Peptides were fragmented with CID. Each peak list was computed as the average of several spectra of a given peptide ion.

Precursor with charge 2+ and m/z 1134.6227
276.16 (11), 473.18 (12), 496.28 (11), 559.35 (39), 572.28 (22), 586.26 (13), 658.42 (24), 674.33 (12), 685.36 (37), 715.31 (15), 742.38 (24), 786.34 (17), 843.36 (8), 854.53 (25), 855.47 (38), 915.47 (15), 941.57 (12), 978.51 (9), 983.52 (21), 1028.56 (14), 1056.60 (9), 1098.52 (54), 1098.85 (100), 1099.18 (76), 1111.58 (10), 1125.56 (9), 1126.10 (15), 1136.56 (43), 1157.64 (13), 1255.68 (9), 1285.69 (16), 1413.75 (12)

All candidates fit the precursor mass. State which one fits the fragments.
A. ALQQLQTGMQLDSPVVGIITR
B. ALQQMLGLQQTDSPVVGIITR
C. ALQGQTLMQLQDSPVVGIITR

Best fit: B

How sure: 99%
Fragment assignments: 276.16 is y2; 559.35 is y5; 658.42 is y6; 854.53 is y8; 941.57 is y9; 1056.60 is y10; 1157.64 is y11; 1285.69 is y12; 1413.75 is y13; 978.51 is y18(2+); 572.28 is b5; 685.36 is b6; 742.38 is b7; 855.47 is b8; 983.52 is b9; 1111.58 is b10; 1126.10 is precursor-NH3(2+)